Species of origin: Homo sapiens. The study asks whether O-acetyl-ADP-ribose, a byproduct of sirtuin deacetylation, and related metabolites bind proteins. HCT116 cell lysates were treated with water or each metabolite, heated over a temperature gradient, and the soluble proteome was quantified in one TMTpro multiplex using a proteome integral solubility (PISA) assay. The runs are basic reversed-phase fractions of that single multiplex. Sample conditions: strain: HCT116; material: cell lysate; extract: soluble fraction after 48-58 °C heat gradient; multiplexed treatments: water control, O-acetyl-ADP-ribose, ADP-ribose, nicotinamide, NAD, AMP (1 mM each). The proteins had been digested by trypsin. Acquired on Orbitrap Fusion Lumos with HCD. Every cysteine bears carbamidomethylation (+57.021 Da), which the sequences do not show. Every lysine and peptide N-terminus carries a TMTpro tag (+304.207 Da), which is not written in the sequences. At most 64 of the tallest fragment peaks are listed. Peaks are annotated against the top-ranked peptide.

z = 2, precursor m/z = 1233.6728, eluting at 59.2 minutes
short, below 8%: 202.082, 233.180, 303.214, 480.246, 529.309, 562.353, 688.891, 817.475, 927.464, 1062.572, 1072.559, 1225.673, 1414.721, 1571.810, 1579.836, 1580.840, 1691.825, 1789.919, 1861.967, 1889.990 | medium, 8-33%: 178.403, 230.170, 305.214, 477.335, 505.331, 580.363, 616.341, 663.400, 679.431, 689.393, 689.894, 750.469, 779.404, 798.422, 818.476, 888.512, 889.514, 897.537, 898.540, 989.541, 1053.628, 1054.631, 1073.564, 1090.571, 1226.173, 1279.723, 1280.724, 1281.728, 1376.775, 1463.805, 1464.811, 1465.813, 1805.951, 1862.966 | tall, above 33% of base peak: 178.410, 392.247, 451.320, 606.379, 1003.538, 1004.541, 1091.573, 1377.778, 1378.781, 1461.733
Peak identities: 451.320 y1, 580.363 y2, 679.431 y3, 750.469 y4, 897.537 y5, 1053.628 y7, 1279.723 y9, 1376.775 y10, 688.891 y10++, 1463.805 y11, 392.247 b1, 505.331 b2, 606.379 b3, 663.400 b4, 817.475 b6, 888.512 b7, 1003.538 b8, 1090.571 b9, 562.353 y2-H2O, 1072.559 b9-H2O, 477.335 a2, 1062.572 a9, 480.246 PPEGV internal, 305.214 whole tag, 689.393 y10++ iso1, 689.894 y10++ iso2
Plausible peptides:
#1 SITGPGADSPPEGVFAVEK (prob. 99%)
Formula: C98[13C]14H178N22[15N]4O35 | Monoisotopic mass: 2465.3299 Da | Precursor error: +0.5 ppm | Bonds covered: 15 of 18 | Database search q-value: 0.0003 | Protein match: Cadherin-3 (CDH3, P22223) | Taxon: Homo sapiens | Cleavage: one end was not made by the enzyme | Residues the ladder does not order: P5-G6, P11-E12, G13-V14